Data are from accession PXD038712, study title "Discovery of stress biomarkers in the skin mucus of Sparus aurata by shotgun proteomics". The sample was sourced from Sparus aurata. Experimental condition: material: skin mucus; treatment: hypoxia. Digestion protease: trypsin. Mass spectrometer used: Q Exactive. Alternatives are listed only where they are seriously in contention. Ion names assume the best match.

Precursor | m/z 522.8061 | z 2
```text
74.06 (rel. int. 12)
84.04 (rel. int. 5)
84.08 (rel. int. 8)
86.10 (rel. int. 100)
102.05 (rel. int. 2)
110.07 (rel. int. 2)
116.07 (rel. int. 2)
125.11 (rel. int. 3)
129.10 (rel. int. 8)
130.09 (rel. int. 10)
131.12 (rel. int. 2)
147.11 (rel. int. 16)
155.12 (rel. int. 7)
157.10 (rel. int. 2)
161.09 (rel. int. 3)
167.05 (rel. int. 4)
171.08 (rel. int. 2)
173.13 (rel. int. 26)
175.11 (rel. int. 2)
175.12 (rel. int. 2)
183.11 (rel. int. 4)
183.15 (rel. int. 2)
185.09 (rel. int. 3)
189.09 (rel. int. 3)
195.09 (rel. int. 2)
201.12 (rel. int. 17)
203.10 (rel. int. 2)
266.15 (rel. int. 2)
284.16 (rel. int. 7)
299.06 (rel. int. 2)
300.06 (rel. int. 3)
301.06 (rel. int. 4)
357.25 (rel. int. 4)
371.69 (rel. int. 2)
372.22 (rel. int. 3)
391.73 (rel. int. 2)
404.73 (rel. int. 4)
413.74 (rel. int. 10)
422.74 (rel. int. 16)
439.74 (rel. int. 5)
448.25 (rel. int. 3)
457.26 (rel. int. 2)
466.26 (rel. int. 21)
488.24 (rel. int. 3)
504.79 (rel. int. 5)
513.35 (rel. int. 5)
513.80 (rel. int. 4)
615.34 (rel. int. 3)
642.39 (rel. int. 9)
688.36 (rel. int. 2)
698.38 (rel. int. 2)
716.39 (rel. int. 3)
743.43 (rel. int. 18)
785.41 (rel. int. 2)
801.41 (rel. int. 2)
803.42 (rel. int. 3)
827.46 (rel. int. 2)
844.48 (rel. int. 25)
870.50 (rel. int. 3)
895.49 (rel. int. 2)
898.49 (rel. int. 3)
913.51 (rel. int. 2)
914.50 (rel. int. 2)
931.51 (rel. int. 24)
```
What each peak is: y(1) +K = 147.11 | y(3) +PI = 357.25 | y(4) +R = 513.35 | y(5) +E = 642.39 | y(6) +T = 743.43 | y(6)++ = 372.22 | y(7) +T = 844.48 | y(7)++ = 422.74 | y(8) +S = 931.51 | y(8)++ = 466.26 | b(2) +LS = 201.12 | b(6) = 688.36 | b(7) +P = 785.41 | b(8) +I = 898.49 | y(1)-H2O = 129.10 | y(1)-NH3 = 130.09 | y(7)-NH3 = 827.46 | y(7)-H2O++ = 413.74 | y(8)-H2O = 913.51 | y(8)-H2O++ = 457.26 | b(2)-H2O = 183.11 | b(3)-H2O = 284.16 | a(2) = 173.13 | a(8) = 870.50 | precursor-H2O++ = 513.80 | internal ST-CO = 161.09 | internal ST-H2O = 171.08 | internal TT-CO = 175.11 | internal TT-H2O = 185.09 | internal ST = 189.09 | internal TT = 203.10 | internal TTER = 488.24 | T immonium = 74.06 | E-H2O immonium = 84.04 | K-NH3 immonium = 84.08 | L/I immonium = 86.10 | E immonium = 102.05
Leading candidate: LSTTERPIK
Confidence in the match: 99%
Formula: C45H81N13O15 | Calculated mass: 1043.5975 Da | Matched intensity: 84% | Protein's organism: Sparus aurata